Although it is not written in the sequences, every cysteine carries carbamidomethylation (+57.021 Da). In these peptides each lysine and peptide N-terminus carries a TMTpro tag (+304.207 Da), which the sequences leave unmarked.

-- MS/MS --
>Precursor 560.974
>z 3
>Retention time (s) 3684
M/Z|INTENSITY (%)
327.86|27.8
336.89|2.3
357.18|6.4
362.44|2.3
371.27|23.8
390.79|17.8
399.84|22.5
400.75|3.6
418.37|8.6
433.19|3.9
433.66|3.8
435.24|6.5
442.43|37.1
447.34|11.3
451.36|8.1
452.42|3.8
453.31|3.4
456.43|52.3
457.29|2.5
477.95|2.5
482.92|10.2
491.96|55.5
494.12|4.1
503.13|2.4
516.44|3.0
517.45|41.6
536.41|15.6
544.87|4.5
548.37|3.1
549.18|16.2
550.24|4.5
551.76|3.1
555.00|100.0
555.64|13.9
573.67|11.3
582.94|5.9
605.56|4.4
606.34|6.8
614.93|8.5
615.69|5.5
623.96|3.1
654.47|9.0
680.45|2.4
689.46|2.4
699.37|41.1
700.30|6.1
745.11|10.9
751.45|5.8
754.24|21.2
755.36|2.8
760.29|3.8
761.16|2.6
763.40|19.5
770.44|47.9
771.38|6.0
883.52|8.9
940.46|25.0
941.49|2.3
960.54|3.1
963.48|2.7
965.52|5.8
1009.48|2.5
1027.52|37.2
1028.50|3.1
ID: IVHSGLAYTMER (99%)
PTMs: only the fixed ones | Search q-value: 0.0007 | From protein: Glutamate dehydrogenase 1, mitochondrial (Glud1, P26443) | Protein's organism: Mus musculus | Measured neutral mass: 1679.900 Da | Cleavage: one end was not made by the enzyme | Stretches of unproven order: none
Peak assignments:
327.86	b3(2+)
371.27	b4(2+)
399.84	b5(2+)
418.37	b1
435.24	y3
442.43	y7(2+)
447.34	b6-H2O(2+)
456.43	b6(2+)
482.92	b7-H2O(2+)
491.96	b7(2+)
517.45	b2
536.41	y4
555.00	parent-H2O(3+)
573.67	b8(2+)
582.94	y10(2+)
614.93	b9-H2O(2+)
654.47	b3
689.46	b10(2+)
699.37	y5
700.30	y5 isotope
745.11	b11-H2O(2+)
754.24	b11(2+)
770.44	y6
771.38	y6 isotope
883.52	y7
940.46	y8
941.49	y8 isotope
1027.52	y9
1028.50	y9 isotope

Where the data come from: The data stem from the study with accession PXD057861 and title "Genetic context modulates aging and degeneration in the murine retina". Derived from Mus musculus. Recorded for this sample: material: retina; mixed conditions: nine mouse strains at 4, 12 and 18 months, both sexes, plus pooled carrier channel. Cleavage enzyme: trypsin. Acquisition: CID on Orbitrap Eclipse. MS2 resolution: low (0.5 m/z tolerance).